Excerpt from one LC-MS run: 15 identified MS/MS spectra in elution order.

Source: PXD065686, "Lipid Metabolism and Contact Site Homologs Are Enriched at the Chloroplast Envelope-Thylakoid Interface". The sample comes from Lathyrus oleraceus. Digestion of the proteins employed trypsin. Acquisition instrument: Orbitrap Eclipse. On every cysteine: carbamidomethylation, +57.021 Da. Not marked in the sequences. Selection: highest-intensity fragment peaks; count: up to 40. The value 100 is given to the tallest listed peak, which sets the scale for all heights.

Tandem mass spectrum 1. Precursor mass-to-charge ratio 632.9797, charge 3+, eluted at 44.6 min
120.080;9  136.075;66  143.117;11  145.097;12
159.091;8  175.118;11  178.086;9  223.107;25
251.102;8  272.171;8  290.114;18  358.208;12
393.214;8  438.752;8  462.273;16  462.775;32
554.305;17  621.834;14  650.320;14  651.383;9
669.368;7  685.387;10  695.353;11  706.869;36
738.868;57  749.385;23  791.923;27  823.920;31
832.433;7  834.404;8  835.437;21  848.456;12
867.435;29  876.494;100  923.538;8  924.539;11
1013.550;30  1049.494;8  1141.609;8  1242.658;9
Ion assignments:
| m/z | ion |
|---|---|
| 175.118 | y1 +R |
| 651.383 | y5 |
| 876.494 | y7 +PQ |
| 438.752 | y7^2 |
| 1013.550 | y8 +H |
| 1141.609 | y9 +Q |
| 1242.658 | y10 +T |
| 621.834 | y10^2 |
| 695.353 | y11^2 +M[Oxidation] |
| 738.868 | y12^2 +S |
| 823.920 | y14^2 +GI |
| 867.435 | y15^2 +S |
| 251.102 | b2 +YS |
| 358.208 | y3-17 |
| 706.869 | y12-64^2 |
| 791.923 | y14-64^2 |
| 835.437 | y15-64^2 |
| 290.114 | b3-18 |
| 223.107 | a2 |
| 136.075 | immonium Y |
Candidate peptides: {"YSGISM[Oxidation]TQHPQYITVR": "confident"}
Calculated mass: 1895.9200 Da; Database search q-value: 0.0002

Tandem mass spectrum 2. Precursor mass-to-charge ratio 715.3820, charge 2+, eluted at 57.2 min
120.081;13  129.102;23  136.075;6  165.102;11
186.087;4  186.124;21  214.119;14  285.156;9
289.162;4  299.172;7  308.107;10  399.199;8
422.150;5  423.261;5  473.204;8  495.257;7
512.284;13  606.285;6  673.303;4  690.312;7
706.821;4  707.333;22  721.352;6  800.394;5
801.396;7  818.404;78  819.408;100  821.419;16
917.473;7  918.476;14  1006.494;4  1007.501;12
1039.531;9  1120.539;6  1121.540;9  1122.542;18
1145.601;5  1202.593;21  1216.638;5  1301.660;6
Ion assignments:
| m/z | ion |
|---|---|
| 423.261 | y3 +YLK |
| 1039.531 | y9 |
| 1202.593 | y10 +Y |
| 1301.660 | y11 +V |
| 1007.501 | b9 |
| 129.102 | y1-18 |
| 136.075 | immonium Y |
Candidate peptides: {"KVYSDLSVDYLK": "fairly confident", "NVANLVPPYDQAK picked at isotope +1": "doubtful"}
Calculated mass: 1428.7500 Da; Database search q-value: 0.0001
Likely also present: FCNWITSTENR (2+), giving y2 289.162, b2 308.107, b3 422.150, y5 606.285, y6 707.333, y8 1006.494, y9 1120.539

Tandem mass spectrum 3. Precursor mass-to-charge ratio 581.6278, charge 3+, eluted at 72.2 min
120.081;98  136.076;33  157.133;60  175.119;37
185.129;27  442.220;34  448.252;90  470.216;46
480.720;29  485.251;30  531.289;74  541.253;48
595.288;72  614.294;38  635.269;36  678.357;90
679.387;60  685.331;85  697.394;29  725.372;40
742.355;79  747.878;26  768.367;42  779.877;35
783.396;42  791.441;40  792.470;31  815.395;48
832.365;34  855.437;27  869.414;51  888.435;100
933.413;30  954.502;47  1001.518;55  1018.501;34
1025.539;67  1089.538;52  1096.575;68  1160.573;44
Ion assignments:
| m/z | ion |
|---|---|
| 175.119 | y1 +R |
| 448.252 | y4 +TTA |
| 595.288 | y5 +M[Oxidation] |
| 742.355 | y6 +F |
| 855.437 | y7 +L |
| 1018.501 | y8 +Y |
| 1089.538 | y9 +A |
| 1160.573 | y10 +A |
| 779.877 | y14^2 |
| 815.395 | y15^2 +A |
| 185.129 | b2 +LA |
| 725.372 | b8 |
| 888.435 | b9 +Y |
| 1001.518 | b10 +L |
| 531.289 | y5-64 |
| 678.357 | y6-64 |
| 791.441 | y7-64 |
| 954.502 | y8-64 |
| 1025.539 | y9-64 |
| 1096.575 | y10-64 |
| 747.878 | y14-64^2 |
| 783.396 | y15-64^2 |
| 157.133 | a2 |
| 120.081 | immonium F |
| 136.076 | immonium Y |
Candidate peptides: {"LAGFGHAAYLFM[Oxidation]TTAR": "confident"}
Calculated mass: 1741.8610 Da; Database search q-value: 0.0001

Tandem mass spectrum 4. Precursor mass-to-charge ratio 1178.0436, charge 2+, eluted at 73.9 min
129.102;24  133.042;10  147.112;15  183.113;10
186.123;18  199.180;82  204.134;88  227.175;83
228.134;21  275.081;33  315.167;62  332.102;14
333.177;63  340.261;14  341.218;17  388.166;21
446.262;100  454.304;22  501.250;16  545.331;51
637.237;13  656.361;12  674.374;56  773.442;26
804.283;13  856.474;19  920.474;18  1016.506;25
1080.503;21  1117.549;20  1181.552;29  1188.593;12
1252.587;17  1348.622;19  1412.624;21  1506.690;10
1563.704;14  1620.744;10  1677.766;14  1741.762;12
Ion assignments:
| m/z | ion |
|---|---|
| 147.112 | y1 +K |
| 204.134 | y2 +G |
| 333.177 | y3 +E |
| 446.262 | y4 +L |
| 545.331 | y5 +V |
| 674.374 | y6 +E |
| 773.442 | y7 +V |
| 920.474 | y8 +M[Oxidation] |
| 1080.503 | y9 +C |
| 1181.552 | y10 +T |
| 1252.587 | y11 +A |
| 1412.624 | y12 +C |
| 1741.762 | y17 |
| 227.175 | b2 +IL |
| 340.261 | b3 +L |
| 454.304 | b4 +N |
| 129.102 | y1-18 |
| 186.123 | y2-18 |
| 315.167 | y3-18 |
| 656.361 | y6-18 |
| 856.474 | y8-64 |
| 1016.506 | y9-64 |
| 1188.593 | y11-64 |
| 1348.622 | y12-64 |
| 1506.690 | y14-64 |
| 1620.744 | y16-64 |
| 1677.766 | y17-64 |
| 199.180 | a2 |
| 228.134 | int. LN |
| 275.081 | int. NC |
| 332.102 | int. NCG |
| 341.218 | int. LLN |
| 388.166 | int. LNC |
| 501.250 | int. LLNC |
| 133.042 | immonium C(cam) |
Candidate peptides: {"ILLNCGGGGTCATCM[Oxidation]VEVLEGK": "confident"}
Calculated mass: 2354.0739 Da; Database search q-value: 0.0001

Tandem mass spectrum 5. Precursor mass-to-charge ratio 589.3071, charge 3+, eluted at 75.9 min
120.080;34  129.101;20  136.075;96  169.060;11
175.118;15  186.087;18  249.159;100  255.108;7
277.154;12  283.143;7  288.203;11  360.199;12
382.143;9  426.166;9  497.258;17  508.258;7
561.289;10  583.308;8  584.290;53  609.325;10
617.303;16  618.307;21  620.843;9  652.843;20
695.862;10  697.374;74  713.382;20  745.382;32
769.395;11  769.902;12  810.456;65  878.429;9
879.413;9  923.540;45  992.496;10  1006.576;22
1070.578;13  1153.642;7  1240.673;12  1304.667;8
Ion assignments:
| m/z | ion |
|---|---|
| 175.118 | y1 +R |
| 360.199 | y3 +AN |
| 497.258 | y4 +H |
| 584.290 | y5 +S |
| 697.374 | y6 +L |
| 810.456 | y7 +I |
| 923.540 | y8 +I |
| 1070.578 | y9 +M[Oxidation] |
| 609.325 | y10^2 +F |
| 1304.667 | y11 +S |
| 652.843 | y11^2 |
| 745.382 | y13^2 +GQ |
| 277.154 | b2 +YI |
| 1006.576 | y9-64 |
| 1153.642 | y10-64 |
| 1240.673 | y11-64 |
| 620.843 | y11-64^2 |
| 713.382 | y13-64^2 |
| 249.159 | a2 |
| 583.308 | prec-18^3 |
| 186.087 | int. GQ |
| 382.143 | int. SFM[Oxidation] |
| 120.080 | immonium F |
| 136.075 | immonium Y |
Candidate peptides: {"YIGQSFM[Oxidation]IILSHANR": "confident"}
Calculated mass: 1764.8981 Da; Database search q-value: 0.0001

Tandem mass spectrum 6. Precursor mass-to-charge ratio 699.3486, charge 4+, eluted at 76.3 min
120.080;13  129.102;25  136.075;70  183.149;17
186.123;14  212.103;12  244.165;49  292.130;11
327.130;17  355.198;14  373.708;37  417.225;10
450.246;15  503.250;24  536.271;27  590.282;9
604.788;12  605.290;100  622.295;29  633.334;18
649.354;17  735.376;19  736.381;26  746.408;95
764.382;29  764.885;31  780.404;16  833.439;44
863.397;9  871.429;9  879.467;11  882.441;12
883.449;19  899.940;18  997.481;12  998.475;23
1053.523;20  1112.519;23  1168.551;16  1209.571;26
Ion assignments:
| m/z | ion |
|---|---|
| 244.165 | y2 +PK |
| 536.271 | y4 +YE |
| 649.354 | y5 +I |
| 746.408 | y6 +P |
| 373.708 | y6^2 |
| 833.439 | y7 +S |
| 417.225 | y7^2 |
| 1053.523 | y9 +GY |
| 1168.551 | y10 +D |
| 186.123 | b2 +GK |
| 633.334 | b6 |
| 780.404 | b7 +F |
| 879.467 | b8 +V |
| 764.382 | b14^2 |
| 871.429 | b16^2 +VD |
| 899.940 | b17^2 +G |
| 129.102 | y1-18 |
| 355.198 | y3-18 |
| 292.130 | int. YQ |
| 503.250 | int. PIYE |
| 120.080 | immonium F |
| 136.075 | immonium Y |
| 764.885 | b14^2 iso1 |
Candidate peptides: {"GKGVYQFVDKYGANVDGYSPIYEPK": "confident"}
Calculated mass: 2793.3650 Da; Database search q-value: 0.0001

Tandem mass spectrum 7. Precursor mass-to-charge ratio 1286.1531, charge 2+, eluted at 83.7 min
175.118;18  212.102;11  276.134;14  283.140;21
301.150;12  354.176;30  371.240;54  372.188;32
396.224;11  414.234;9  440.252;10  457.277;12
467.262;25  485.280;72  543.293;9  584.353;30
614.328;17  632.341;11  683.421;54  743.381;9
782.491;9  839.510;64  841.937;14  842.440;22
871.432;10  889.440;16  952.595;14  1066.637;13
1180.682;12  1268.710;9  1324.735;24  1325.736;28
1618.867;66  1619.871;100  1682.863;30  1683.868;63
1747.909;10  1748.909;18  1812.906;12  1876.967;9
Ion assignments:
| m/z | ion |
|---|---|
| 175.118 | y1 +R |
| 371.240 | y3 +PV |
| 584.353 | y5 +VN |
| 683.421 | y6 +V |
| 782.491 | y7 +V |
| 839.510 | y8 +G |
| 952.595 | y9 +I |
| 1066.637 | y10 +N |
| 1180.682 | y11 +N |
| 1324.735 | y13 +GS |
| 1682.863 | y16 +PNM[Oxidation] |
| 841.937 | y16^2 |
| 301.150 | b4 |
| 372.188 | b5 +A |
| 632.341 | b7 +LF |
| 889.440 | b9 +QE |
| 1618.867 | y16-64 |
| 1747.909 | y17-64 |
| 283.140 | b4-18 |
| 354.176 | b5-18 |
| 467.262 | b6-18 |
| 614.328 | b7-18 |
| 871.432 | b9-18 |
| 212.102 | int. PN |
| 276.134 | int. FQ |
| 842.440 | y16^2 iso1 |
| 1325.736 | y13 iso1 |
| 1619.871 | y16-64 iso1 |
| 1748.909 | y17-64 iso1 |
Candidate peptides: {"AGATALFQEPNM[Oxidation]GSNNIGVVVNPVR": "confident"}
Calculated mass: 2570.2911 Da; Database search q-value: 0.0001

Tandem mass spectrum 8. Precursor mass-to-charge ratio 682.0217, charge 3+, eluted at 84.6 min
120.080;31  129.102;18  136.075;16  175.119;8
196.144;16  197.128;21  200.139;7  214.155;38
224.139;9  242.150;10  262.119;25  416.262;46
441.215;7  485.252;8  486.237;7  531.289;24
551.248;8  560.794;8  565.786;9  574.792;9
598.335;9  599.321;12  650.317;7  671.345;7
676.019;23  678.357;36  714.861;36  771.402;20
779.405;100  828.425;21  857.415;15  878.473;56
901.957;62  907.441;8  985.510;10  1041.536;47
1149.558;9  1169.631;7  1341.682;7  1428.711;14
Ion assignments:
| m/z | ion |
|---|---|
| 175.119 | y1 +R |
| 416.262 | y4 +GLA |
| 531.289 | y5 +D |
| 678.357 | y6 +F |
| 779.405 | y7 +T |
| 878.473 | y8 +V |
| 1041.536 | y9 +Y |
| 1169.631 | y10 +K |
| 1341.682 | y12 +GD |
| 671.345 | y12^2 |
| 1428.711 | y13 +S |
| 714.861 | y13^2 |
| 771.402 | y14^2 +I |
| 828.425 | y15^2 +N |
| 901.957 | y16^2 +F |
| 242.150 | b2 +QI |
| 224.139 | b2-18 |
| 485.252 | b4-18 |
| 486.237 | b4-17 |
| 598.335 | b5-18 |
| 599.321 | b5-17 |
| 857.415 | b8-18 |
| 985.510 | b9-18 |
| 1149.558 | b10-17 |
| 574.792 | b10-18^2 |
| 214.155 | a2 |
| 676.019 | prec-18^3 |
| 262.119 | int. FN |
| 120.080 | immonium F |
| 136.075 | immonium Y |
Candidate peptides: {"QIFNISGDKYVTFDGLAR": "confident"}
Calculated mass: 2043.0425 Da; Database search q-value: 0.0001

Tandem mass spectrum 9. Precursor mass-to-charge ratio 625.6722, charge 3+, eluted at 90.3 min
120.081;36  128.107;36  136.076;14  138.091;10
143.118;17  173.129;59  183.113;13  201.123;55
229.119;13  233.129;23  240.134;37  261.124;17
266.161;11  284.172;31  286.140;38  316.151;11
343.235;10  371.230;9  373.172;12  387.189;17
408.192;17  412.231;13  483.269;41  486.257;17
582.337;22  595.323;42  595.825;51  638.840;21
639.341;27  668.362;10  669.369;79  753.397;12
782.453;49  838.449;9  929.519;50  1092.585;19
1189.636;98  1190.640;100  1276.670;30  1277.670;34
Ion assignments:
| m/z | ion |
|---|---|
| 284.172 | y2 +HK |
| 412.231 | y3 +Q |
| 483.269 | y4 +A |
| 582.337 | y5 +V |
| 669.369 | y6 +S |
| 782.453 | y7 +L |
| 929.519 | y8 +F |
| 1092.585 | y9 +Y |
| 1189.636 | y10 +P |
| 595.323 | y10^2 |
| 1276.670 | y11 +S |
| 638.840 | y11^2 |
| 201.123 | b2 +VT |
| 371.230 | b4 +GL |
| 486.257 | b5 +D |
| 266.161 | y2-18 |
| 183.113 | b2-18 |
| 240.134 | b3-18 |
| 668.362 | b7-18 |
| 173.129 | a2 |
| 343.235 | a4 |
| 229.119 | int. LD |
| 233.129 | int. PY-28 |
| 261.124 | int. PY |
| 286.140 | int. GLD |
| 316.151 | int. DLS |
| 387.189 | int. TGLD |
| 408.192 | int. PYF |
| 120.081 | immonium F |
| 136.076 | immonium Y |
| 595.825 | y10^2 iso1 |
| 639.341 | y11^2 iso1 |
| 1190.640 | y10 iso1 |
| 1277.670 | y11 iso1 |
Candidate peptides: {"VTGLDLSPYFLSVAQHK": "confident"}
Calculated mass: 1873.9938 Da; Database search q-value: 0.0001

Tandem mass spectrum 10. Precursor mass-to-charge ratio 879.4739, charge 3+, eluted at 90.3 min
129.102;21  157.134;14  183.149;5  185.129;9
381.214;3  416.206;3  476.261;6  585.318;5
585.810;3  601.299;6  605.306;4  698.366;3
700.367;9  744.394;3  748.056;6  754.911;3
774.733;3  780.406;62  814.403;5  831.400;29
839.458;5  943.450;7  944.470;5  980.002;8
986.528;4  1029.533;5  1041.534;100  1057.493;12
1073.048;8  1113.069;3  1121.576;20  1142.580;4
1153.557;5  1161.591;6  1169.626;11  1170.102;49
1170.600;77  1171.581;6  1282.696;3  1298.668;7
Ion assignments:
| m/z | ion |
|---|---|
| 476.261 | y4 |
| 605.306 | y5 +E |
| 831.400 | y7 +PE |
| 416.206 | y7^2 |
| 944.470 | y8 +I |
| 1041.534 | y9 +P |
| 1169.626 | y10 +K |
| 585.318 | y10^2 |
| 980.002 | y17^2 |
| 1029.533 | y18^2 +V |
| 1073.048 | y19^2 +S |
| 1121.576 | y20^2 +P |
| 1170.102 | y21^2 +P |
| 780.406 | y21^3 |
| 185.129 | b2 +AL |
| 1113.069 | y20-17^2 |
| 1161.591 | y21-17^2 |
| 157.134 | a2 |
| 381.214 | int. PPSV |
| 601.299 | int. PPSVGY |
| 1170.600 | y21^2 iso1 |
Candidate peptides: {"ALIPPSVGYVNENLKPIPEEFGPR": "confident"}
Calculated mass: 2635.4010 Da; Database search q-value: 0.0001

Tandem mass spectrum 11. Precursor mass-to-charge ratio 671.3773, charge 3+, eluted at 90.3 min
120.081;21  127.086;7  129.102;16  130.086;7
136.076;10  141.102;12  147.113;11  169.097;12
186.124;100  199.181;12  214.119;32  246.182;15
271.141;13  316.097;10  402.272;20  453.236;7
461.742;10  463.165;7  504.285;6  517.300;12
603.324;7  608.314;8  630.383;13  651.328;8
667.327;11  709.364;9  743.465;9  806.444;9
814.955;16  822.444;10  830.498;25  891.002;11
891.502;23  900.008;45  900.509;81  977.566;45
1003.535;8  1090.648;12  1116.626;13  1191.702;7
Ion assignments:
| m/z | ion |
|---|---|
| 147.113 | y1 +K |
| 246.182 | y2 +V |
| 402.272 | y4 +GV |
| 517.300 | y5 +D |
| 630.383 | y6 +I |
| 743.465 | y7 +L |
| 830.498 | y8 +S |
| 977.566 | y9 +F |
| 1090.648 | y10 +I |
| 1191.702 | y11 +T |
| 814.955 | y15^2 |
| 900.008 | y17^2 +GI |
| 214.119 | b2 +NV |
| 271.141 | b3 +G |
| 461.742 | b9^2 |
| 129.102 | y1-18 |
| 130.086 | y1-17 |
| 806.444 | y15-17^2 |
| 891.002 | y17-18^2 |
| 891.502 | y17-17^2 |
| 186.124 | a2 |
| 120.081 | immonium F |
| 900.509 | y17^2 iso1 |
Candidate peptides: {"NVGIGKDHTIFSLIDGVVK": "confident"}
Calculated mass: 2011.1102 Da; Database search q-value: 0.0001

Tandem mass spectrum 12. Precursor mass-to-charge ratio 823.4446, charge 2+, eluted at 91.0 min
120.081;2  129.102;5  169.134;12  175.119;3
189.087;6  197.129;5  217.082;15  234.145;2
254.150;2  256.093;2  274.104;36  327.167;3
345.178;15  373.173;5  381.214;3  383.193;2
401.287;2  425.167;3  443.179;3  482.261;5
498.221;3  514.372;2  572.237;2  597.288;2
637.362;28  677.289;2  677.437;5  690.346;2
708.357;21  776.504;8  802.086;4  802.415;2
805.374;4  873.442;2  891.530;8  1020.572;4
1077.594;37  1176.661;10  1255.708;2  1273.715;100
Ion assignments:
| m/z | ion |
|---|---|
| 175.119 | y1 +R |
| 401.287 | y3 +IL |
| 514.372 | y4 +I |
| 677.437 | y5 +Y |
| 776.504 | y6 +V |
| 891.530 | y7 +D |
| 1020.572 | y8 +E |
| 1077.594 | y9 +G |
| 1176.661 | y10 +V |
| 1273.715 | y11 +P |
| 637.362 | y11^2 |
| 217.082 | b2 +SE |
| 274.104 | b3 +G |
| 373.173 | b4 +V |
| 1255.708 | y11-18 |
| 256.093 | b3-18 |
| 189.087 | a2 |
| 345.178 | a4 |
| 169.134 | int. VP-28 |
| 197.129 | int. VP |
| 254.150 | int. GVP |
| 383.193 | int. EGVP |
| 498.221 | int. PVGED |
| 597.288 | int. PVGEDV |
Candidate peptides: {"SEGVPVGEDVYIILR": "confident"}
Calculated mass: 1644.8723 Da; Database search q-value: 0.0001

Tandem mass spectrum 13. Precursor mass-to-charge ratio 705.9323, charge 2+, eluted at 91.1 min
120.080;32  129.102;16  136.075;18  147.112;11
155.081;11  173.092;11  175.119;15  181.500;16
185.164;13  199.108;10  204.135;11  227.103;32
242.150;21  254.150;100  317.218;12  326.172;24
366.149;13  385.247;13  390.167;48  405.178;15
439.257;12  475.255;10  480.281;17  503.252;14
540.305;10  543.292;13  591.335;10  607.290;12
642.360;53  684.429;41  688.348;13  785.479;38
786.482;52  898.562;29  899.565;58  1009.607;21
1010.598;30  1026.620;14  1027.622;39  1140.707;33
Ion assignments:
| m/z | ion |
|---|---|
| 147.112 | y1 +K |
| 684.429 | y6 |
| 785.479 | y7 +T |
| 898.562 | y8 +L |
| 1026.620 | y9 +Q |
| 173.092 | b2 +AT |
| 385.247 | b4 +VL |
| 129.102 | y1-18 |
| 1009.607 | y9-17 |
| 155.081 | b2-18 |
| 254.150 | b3-18 |
| 326.172 | int. PID |
| 439.257 | int. PIDI |
Candidate peptides: {"ATVLQLTPIDIVK": "confident"}
Calculated mass: 1409.8494 Da; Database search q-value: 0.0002

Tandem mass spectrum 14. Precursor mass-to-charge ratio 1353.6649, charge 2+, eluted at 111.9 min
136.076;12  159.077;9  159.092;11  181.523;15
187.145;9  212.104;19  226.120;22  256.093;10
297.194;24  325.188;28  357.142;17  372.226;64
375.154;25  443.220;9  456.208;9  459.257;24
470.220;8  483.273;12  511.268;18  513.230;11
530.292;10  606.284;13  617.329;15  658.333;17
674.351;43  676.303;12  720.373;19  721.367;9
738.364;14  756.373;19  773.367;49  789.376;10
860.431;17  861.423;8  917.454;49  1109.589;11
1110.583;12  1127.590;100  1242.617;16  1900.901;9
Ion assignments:
| m/z | ion |
|---|---|
| 372.226 | y3 +PQK |
| 459.257 | y4 +S |
| 530.292 | y5 +A |
| 617.329 | y6 +S |
| 674.351 | y7 +G |
| 860.431 | y8 +W |
| 917.454 | y9 +G |
| 1127.590 | y11 +PL |
| 1242.617 | y12 +D |
| 1109.589 | y11-18 |
| 789.376 | b8-18 |
| 187.145 | a2 |
| 159.077 | int. TG |
| 212.104 | int. PGG |
| 226.120 | int. PQ |
| 325.188 | int. PGGL |
| 375.154 | int. TGTD |
| 511.268 | int. PGGLW |
| 136.076 | immonium Y |
| 159.092 | immonium W |
| 1110.583 | y11-18 iso1 |
Candidate peptides: {"LTGTDVGYPGGLWFDPLGWGSASPQK": "fairly confident"}
Calculated mass: 2705.3126 Da; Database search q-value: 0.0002

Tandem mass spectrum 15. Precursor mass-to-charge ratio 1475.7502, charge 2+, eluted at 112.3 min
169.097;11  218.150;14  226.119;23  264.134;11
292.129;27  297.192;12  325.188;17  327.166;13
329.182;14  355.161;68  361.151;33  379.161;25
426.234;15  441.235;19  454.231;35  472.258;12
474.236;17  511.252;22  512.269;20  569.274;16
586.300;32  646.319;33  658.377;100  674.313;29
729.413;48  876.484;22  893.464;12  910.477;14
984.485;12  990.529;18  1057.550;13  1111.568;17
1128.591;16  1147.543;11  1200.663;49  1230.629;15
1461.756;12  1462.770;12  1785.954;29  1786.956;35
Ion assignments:
| m/z | ion |
|---|---|
| 218.150 | y2 +AK |
| 658.377 | y6 |
| 729.413 | y7 +A |
| 876.484 | y8 +F |
| 990.529 | y9 +N |
| 1200.663 | y11 +PL |
| 1785.954 | y17 |
| 292.129 | b2 +QY |
| 379.161 | b3 +S |
| 329.182 | y3-18 |
| 361.151 | b3-18 |
| 474.236 | b4-18 |
| 984.485 | b10-18 |
| 1147.543 | b11-18 |
| 264.134 | a2 |
| 169.097 | int. PA |
| 226.119 | int. PAG |
| 325.188 | int. NPL |
| 355.161 | int. PAGE |
| 441.235 | int. PTLE |
| 454.231 | int. PAGEV |
| 472.258 | int. IFNP |
| 511.252 | int. PAGEVG |
| 512.269 | int. PTLEA |
| 586.300 | int. PGGIFN |
| 1786.956 | y17 iso1 |
Candidate peptides: {"QYSLPAGEVGYPGGIFNPLNFAPTLEAK": "fairly confident"}
Calculated mass: 2949.4913 Da; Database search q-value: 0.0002